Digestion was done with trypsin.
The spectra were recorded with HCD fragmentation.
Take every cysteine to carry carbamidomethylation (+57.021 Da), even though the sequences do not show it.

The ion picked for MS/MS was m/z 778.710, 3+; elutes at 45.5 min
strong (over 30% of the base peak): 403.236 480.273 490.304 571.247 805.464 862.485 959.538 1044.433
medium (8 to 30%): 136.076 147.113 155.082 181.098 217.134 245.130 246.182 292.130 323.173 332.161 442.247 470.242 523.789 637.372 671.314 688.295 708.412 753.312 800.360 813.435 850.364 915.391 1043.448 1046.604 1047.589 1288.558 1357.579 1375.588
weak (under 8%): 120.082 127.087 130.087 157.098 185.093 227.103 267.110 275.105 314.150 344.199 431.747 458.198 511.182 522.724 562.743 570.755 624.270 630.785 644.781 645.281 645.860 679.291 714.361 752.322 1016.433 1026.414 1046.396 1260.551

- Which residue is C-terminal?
  K, lysine.

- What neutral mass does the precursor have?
  With 1.00728 as the proton mass, (m/z − 1.00728) × 3 = 2333.108 Da.

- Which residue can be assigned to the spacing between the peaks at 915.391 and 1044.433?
  The gap is 129.042, which matches glutamate (E), residue mass 129.043.

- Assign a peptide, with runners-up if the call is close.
  YQLEHEN[Deamidated]EPFSPGPAFPFVK
Match confidence: 0.99

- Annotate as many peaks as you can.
  120.082 [F immonium] | 127.087 [int(PG-28)] | 130.087 [y1-17] | 136.076 [Y immonium] | 147.113 [y1] | 155.082 [int(PG)] | 157.098 [int(SP-28)] | 185.093 [int(SP)] | 217.134 [int(PF-28)] | 227.103 [int(EP)] | 245.130 [int(PF)] | 246.182 [y2] | 267.110 [int(EH)] | 275.105 [b2-17] | 292.130 [b2] | 314.150 [int(PFS-18)] | 323.173 [int(PGPA)] | 332.161 [int(PFS)] | 344.199 [int(PFV)] | 403.236 [y7^2] | 431.747 [y8^2] | 458.198 [b7^2] | 470.242 [int(PGPAF)] | 480.273 [y9^2] | 490.304 [y4] | 511.182 [int(EHEN[Deamidated])] | 522.724 [b8^2] | 523.789 [y10^2] | 571.247 [b9^2] | 637.372 [y5] | 644.781 [b10^2] | 645.281 [b10^2 M+1] | 671.314 [b5] | 679.291 [b11-18^2] | 688.295 [b11^2] | 708.412 [y6] | 800.360 [b6] | 805.464 [y7] | 862.485 [y8] | 915.391 [b7] | 959.538 [y9] | 1016.433 [a8] | 1026.414 [b8-18] | 1044.433 [b8] | 1260.551 [a10] | 1288.558 [b10] | 1357.579 [b11-18] | 1375.588 [b11]

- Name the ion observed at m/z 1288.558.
  That peak, m/z 1288.558, is b10: the first 10 residues (YQLEHENEPF), charge 1+.

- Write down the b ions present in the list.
  b2, b5, b6, b7, b8, b9, b10 and b11.